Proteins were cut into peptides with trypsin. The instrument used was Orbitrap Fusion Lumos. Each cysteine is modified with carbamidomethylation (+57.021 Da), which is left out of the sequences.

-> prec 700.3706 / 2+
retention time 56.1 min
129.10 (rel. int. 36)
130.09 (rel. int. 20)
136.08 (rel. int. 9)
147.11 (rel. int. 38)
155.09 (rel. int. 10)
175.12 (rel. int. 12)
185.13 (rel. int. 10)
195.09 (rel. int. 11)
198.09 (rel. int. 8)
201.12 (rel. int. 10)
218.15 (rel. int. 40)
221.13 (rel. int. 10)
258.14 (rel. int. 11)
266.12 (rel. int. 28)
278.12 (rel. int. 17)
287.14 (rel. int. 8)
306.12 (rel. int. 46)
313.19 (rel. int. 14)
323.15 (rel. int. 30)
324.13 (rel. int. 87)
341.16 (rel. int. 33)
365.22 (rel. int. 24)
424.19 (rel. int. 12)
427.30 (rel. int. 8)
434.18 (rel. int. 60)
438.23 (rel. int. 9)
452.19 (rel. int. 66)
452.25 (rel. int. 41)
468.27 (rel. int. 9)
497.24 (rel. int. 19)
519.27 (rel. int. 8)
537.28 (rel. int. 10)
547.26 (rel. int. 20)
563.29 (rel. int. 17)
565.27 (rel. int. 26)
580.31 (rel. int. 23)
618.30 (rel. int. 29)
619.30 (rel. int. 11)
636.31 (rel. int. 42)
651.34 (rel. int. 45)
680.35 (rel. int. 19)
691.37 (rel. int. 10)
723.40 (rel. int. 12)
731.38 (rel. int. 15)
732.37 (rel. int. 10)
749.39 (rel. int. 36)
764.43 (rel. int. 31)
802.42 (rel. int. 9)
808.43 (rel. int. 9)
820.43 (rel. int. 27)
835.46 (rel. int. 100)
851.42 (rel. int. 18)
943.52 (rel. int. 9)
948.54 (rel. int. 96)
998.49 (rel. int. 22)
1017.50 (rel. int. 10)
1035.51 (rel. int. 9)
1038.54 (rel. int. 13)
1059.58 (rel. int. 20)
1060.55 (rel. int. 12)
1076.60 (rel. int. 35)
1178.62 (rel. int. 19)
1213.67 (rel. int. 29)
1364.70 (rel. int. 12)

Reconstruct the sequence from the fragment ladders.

Since the precursor at m/z 700.3706 has charge 2+, its neutral mass is 1398.727 Da.

The y ions, taken from the C-terminus, build up from water plus a proton (19.018):
y1 147.11: +128.09 = K
y2 218.15: +71.04 = A
y3 365.22: +147.07 = F
y4 452.25: +87.03 = S
y5 580.31: +128.06 = Q
y6 651.34: +71.03 = A
y7 764.43: +113.09 = L/I
y8 835.46: +71.03 = A
y9 948.54: +113.08 = L/I
y10 1076.60: +128.06 = Q
y11 1213.67: +137.07 = H
Subtract the last y ion from the whole peptide (MH+): 186.06 = a gap, perhaps W, or A + D, or E + G

The b series is read from the N-terminus and starts from a proton (1.007):
b? 324.13: +323.12 = a gap, perhaps H + W
b? 452.19: +128.06 = Q
b? 565.27: +113.08 = L/I
b? 636.31: +71.04 = A
b? 749.39: +113.08 = L/I
b? 820.43: +71.04 = A

Putting the steps together: [186.06]HQLALAQSFAK. This is not a full sequence. Read L as L or I.

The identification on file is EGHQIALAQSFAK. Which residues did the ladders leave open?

186.06 = EG (calculated 186.064)
Total: 1398.726 Da calculated, 1398.727 Da from the precursor.

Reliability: 99%
What each peak is:
147.11 → y1
218.15 → y2
365.22 → y3
452.25 → y4
580.31 → y5
651.34 → y6
764.43 → y7
835.46 → y8
948.54 → y9
1076.60 → y10
1213.67 → y11
324.13 → b3
452.19 → b4
565.27 → b5
636.31 → b6
749.39 → b7
820.43 → b8
129.10 → y1-H2O
130.09 → y1-NH3
201.12 → y2-NH3
1059.58 → y10-NH3
306.12 → b3-H2O
434.18 → b4-H2O
547.26 → b5-H2O
618.30 → b6-H2O
731.38 → b7-H2O
732.37 → b7-NH3
802.42 → b8-H2O
1017.50 → b10-H2O
424.19 → a4
537.28 → a5
691.37 → parent-H2O^2+
185.13 → internal IA
195.09 → internal GH
266.12 → internal HQ
287.14 → internal AQS
313.19 → internal QIA
323.15 → internal GHQ